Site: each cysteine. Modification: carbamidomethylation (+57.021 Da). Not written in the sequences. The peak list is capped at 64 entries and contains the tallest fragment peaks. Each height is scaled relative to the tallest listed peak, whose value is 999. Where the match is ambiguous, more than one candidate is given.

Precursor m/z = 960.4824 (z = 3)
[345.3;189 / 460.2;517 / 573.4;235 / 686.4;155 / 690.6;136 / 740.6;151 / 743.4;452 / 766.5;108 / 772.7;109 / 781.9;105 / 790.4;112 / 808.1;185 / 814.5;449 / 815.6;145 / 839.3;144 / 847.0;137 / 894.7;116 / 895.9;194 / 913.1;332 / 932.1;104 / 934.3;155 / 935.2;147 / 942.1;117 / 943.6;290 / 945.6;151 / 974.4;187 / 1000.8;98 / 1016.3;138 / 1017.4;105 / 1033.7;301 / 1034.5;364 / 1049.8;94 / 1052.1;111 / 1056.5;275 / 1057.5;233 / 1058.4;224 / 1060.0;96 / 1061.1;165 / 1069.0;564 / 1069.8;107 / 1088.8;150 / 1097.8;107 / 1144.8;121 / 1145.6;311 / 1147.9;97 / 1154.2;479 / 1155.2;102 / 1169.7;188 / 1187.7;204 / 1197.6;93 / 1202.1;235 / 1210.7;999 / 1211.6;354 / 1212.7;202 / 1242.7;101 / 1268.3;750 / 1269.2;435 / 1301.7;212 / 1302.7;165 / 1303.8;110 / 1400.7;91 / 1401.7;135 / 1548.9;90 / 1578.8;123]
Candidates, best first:
1. NKDAGVGFNAATGEFVNMIEAGIIDPTK - 0.99
Molecular formula: C126H199N33O42S
Backbone bonds with an ion: 14 of 27
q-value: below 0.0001
Measured neutral mass: 2878.425 Da
Ions assigned: y3 +PTK at 345.3; y4 +D at 460.2; y5 +I at 573.4; y6 +I at 686.4; y7 +G at 743.4; y8 +A at 814.5; y9 +E at 943.6; y10 +I at 1056.5; y11 +M at 1187.7; y12 +N at 1301.7; y13 +V at 1400.7; y15^2 +EF at 839.3; y23^2 at 1197.6; b10 at 974.4; b15^2 at 740.6; b16 +V at 1578.8; b16^2 at 790.4; b17^2 +N at 847.0; b20^2 +MIE at 1033.7; b21^2 +A at 1069.0; b22^2 +G at 1097.8; b23^2 +I at 1154.2; b24^2 +I at 1210.7; b25^2 +D at 1268.3; y11-H2O at 1169.7; b21-H2O^2 at 1060.0; y8 isotope at 815.6; y10 isotope at 1057.5; y12 isotope at 1302.7

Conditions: The material is from Eubacterium limosum. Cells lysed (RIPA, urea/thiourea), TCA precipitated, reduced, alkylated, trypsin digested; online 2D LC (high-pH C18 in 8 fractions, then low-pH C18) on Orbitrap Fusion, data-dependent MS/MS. Digestion of the proteins employed trypsin. Instrument of acquisition: Orbitrap Fusion. The fragment scans are low resolution (about ±0.5 m/z).